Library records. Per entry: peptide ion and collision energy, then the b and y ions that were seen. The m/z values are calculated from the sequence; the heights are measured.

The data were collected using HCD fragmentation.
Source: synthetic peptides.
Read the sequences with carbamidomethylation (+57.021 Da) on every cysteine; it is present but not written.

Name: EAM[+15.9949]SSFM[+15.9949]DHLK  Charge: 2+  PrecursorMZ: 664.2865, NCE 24
564.247 100.0 <y9++>
980.451 80.3 <y8>
806.387 42.7 <y6>
893.419 40.5 <y7>
348.122 29.3 <b3>
599.765 29.2 <y10++>
659.318 24.3 <y5>
147.113 22.7 <y1>
260.197 18.6 <y2>
512.283 17.0 <y4>
397.256 14.9 <y3>
1127.486 10.8 <y9>
201.087 9.4 <b2>
1181.460 7.5 <b10>
490.729 6.0 <y8++>
1068.376 6.0 <b9>
435.154 5.5 <b4>
522.186 4.3 <b5>
447.213 3.2 <y7++>
931.317 2.5 <b8>
669.255 1.3 <b6>
591.234 1.0 <b10++>

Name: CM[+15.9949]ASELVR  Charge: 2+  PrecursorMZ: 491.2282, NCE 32
674.383 100.0 <y6>
603.346 41.5 <y5>
308.073 14.7 <b2>
175.119 14.0 <y1>
516.314 12.3 <y4>
387.271 12.2 <y3>
821.419 6.9 <y7>
274.187 5.7 <y2>
379.110 4.0 <b3>
411.213 0.9 <y7++>
466.142 0.8 <b4>
595.185 0.5 <b5>

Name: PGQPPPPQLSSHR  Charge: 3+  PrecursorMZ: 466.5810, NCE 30
380.193 100.0 <b4>
558.301 84.9 <y10++>
824.437 71.4 <y7>
599.326 65.2 <y5>
283.140 64.1 <b3>
477.246 62.5 <b5>
509.775 60.8 <y9++>
486.242 58.8 <y4>
461.249 57.7 <y8++>
155.081 41.3 <b2>
175.119 31.6 <y1>
574.298 28.7 <b6>
921.490 26.4 <y8>
727.385 20.7 <y6>
412.722 20.7 <y7++>
399.210 13.7 <y3>
799.410 12.8 <b8>

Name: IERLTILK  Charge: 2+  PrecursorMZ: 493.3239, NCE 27
839.535 100.0 <b7>
726.451 87.4 <b6>
147.113 59.5 <y1>
260.197 31.5 <y2>
613.367 18.0 <b5>
372.261 12.2 <y6++>
363.729 5.9 <b6++>
399.235 4.0 <b3>
872.556 3.7 <y7>
743.514 3.5 <y6>
436.782 3.1 <y7++>
373.281 3.0 <y3>
420.271 2.7 <b7++>
243.134 2.7 <b2>
512.319 2.6 <b4>
307.187 2.4 <b5++>

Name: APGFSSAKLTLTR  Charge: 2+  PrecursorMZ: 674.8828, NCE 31
639.364 100.0 <y12++>
976.579 37.3 <y9>
1180.668 28.0 <y11>
889.547 21.8 <y8>
590.838 21.6 <y11++>
175.119 15.4 <y1>
603.382 14.9 <y5>
802.515 14.0 <y7>
562.327 13.5 <y10++>
731.477 13.4 <y6>
169.097 9.2 <b2>
490.298 9.1 <y4>
226.119 7.8 <b3>
488.793 7.4 <y9++>
373.187 6.8 <b4>
1123.647 6.4 <y10>
460.219 3.2 <b5>
746.383 2.7 <b8>
276.167 2.7 <y2>
859.467 2.5 <b9>
618.288 2.3 <b7>
547.251 2.2 <b6>
445.277 1.6 <y8++>
1277.721 1.5 <y12>

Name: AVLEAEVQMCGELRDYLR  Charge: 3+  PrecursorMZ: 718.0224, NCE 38
870.414 100.0 <y14++>
175.119 85.8 <y1>
770.374 66.9 <y12++>
934.935 60.3 <y15++>
171.113 59.2 <b2>
451.266 55.3 <y3>
991.477 37.1 <y16++>
834.895 35.8 <y13++>
720.840 31.6 <y11++>
656.810 26.3 <y10++>
284.197 14.5 <b3>
418.243 12.9 <y6++>
511.275 10.2 <y8++>
288.203 9.2 <y2>
566.293 8.8 <y4>
484.277 7.6 <b5>
1021.543 7.4 <y8>

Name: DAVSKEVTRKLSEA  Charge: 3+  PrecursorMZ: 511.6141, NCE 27
624.351 100.0 <y11++>
673.886 65.0 <y12++>
187.071 27.6 <b2>
580.835 12.2 <y10++>
722.394 8.2 <b13++>
286.140 7.7 <b3>
614.356 5.9 <b11++>
452.267 5.8 <y8++>
516.788 5.0 <y9++>
657.872 4.6 <b12++>
709.404 2.9 <y13++>
557.814 2.4 <b10++>
373.172 2.4 <b4>
1032.568 2.4 <y9>
630.309 1.9 <b6>
493.767 1.0 <b9++>
306.130 0.9 <y3>
903.526 0.9 <y8>
219.098 0.9 <y2>

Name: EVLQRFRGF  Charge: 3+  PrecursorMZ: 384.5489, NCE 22
462.264 100.0 <y7++>
405.722 80.1 <y6++>
341.693 24.1 <y5++>
166.086 10.3 <y1>
511.798 6.3 <y8++>
526.277 3.2 <y4>
379.209 1.0 <y3>

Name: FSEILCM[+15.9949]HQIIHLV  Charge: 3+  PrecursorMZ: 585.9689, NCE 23
761.399 100.0 <y12++>
804.915 77.4 <y13++>
640.336 60.5 <y10++>
696.878 47.2 <y11++>
583.794 32.7 <y9++>
235.108 32.3 <b2>
364.150 13.5 <b3>
763.368 11.2 <b12++>
477.234 9.1 <b4>
368.229 5.7 <y3>
503.779 3.8 <y8++>
231.170 3.4 <y2>
590.318 2.4 <b5>
481.313 2.2 <y4>
594.397 2.1 <y5>
722.456 1.6 <y6>
430.261 1.2 <y7++>
819.910 1.0 <b13++>
1166.581 1.0 <y9>
694.839 0.9 <b11++>
1006.550 0.6 <y8>
750.349 0.5 <b6>
859.515 0.5 <y7>
517.725 0.5 <b8++>
118.086 0.2 <y1>

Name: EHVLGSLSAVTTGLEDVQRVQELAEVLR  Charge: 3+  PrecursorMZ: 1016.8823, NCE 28
366.177 100.0 <b3>
267.109 87.3 <b2>
1285.693 83.2 <y24++>
1342.235 73.9 <y25++>
1157.124 51.1 <y21++>
1391.769 38.3 <y26++>
1257.182 25.3 <y23++>
1213.666 23.3 <y22++>
1113.608 20.1 <y20++>
1028.555 19.6 <y18++>
720.420 17.2 <y12++>
1078.089 17.2 <y19++>
479.261 16.5 <b4>
175.119 8.0 <y1>
978.031 7.4 <y17++>
536.283 7.4 <b5>
623.315 6.9 <b6>
927.508 5.7 <y16++>
736.399 5.1 <b7>
700.435 4.7 <y6>
387.271 4.3 <y3>
777.934 4.3 <y13++>
823.431 3.9 <b8>
993.536 3.8 <b10>
805.407 3.7 <b16++>
1439.833 2.7 <y12>
957.536 2.5 <y8>
894.468 2.2 <b9>
842.455 1.9 <y14++>
1094.584 1.0 <b11>
898.997 1.0 <y15++>
1231.648 0.9 <b23++>
1175.106 0.8 <b22++>
1494.780 0.8 <b15>
240.134 0.8 <b4++>
829.478 0.8 <y7>
516.314 0.7 <y4>
497.272 0.7 <b10++>
670.886 0.7 <y11++>
1331.688 0.7 <b25++>

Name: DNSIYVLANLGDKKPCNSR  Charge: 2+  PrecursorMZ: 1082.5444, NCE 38
633.277 100.0 <y5>
889.467 92.9 <y7>
317.109 73.4 <b3>
175.119 66.8 <y1>
230.077 45.8 <b2>
430.193 41.2 <b4>
1061.516 34.8 <y9>
262.151 23.8 <y2>
761.372 22.2 <y6>
1288.643 20.5 <y11>

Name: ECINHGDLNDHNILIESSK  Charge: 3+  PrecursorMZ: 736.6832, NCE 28
710.289 100.0 <b12++>
777.892 91.1 <y14++>
676.388 82.5 <y6>
846.421 77.7 <y15++>
520.790 76.8 <y9++>
691.867 70.9 <y12++>
290.081 69.6 <b2>
321.177 69.0 <y3>
766.831 68.8 <b13++>
789.472 57.6 <y7>
959.984 55.4 <y17++>
823.373 50.5 <b14++>
653.267 41.5 <b11++>
450.219 40.5 <y4>
1168.469 40.0 <b10>
563.304 37.4 <y5>
826.315 33.5 <b7>
234.145 31.4 <y2>
711.288 30.0 <b6>
654.266 29.8 <b5>
147.113 29.1 <y1>
944.436 28.4 <b16++>
879.915 25.0 <b15++>
635.325 15.6 <y11++>
1040.573 15.1 <y9>
578.304 14.6 <y10++>
403.165 13.7 <b3>
749.381 11.5 <y13++>
517.208 9.5 <b4>
939.399 9.2 <b8>
1155.600 9.2 <y10>
987.952 9.0 <b17++>
1053.442 8.4 <b9>

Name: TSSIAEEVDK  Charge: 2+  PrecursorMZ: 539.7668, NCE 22
690.330 100.0 <y6>
890.447 94.6 <y8>
189.087 86.2 <b2>
803.415 27.8 <y7>
619.293 26.4 <y5>
445.727 17.7 <y8++>
361.208 15.7 <y3>
276.119 14.0 <b3>
389.203 12.3 <b4>
490.251 9.9 <y4>
977.479 9.3 <y9>
262.140 9.2 <y2>
489.243 8.1 <y9++>
460.240 6.4 <b5>
147.113 5.1 <y1>
402.211 2.7 <y7++>
589.283 1.9 <b6>
932.421 1.6 <b9>
817.394 1.4 <b8>
718.325 1.3 <b7>
345.669 1.0 <y6++>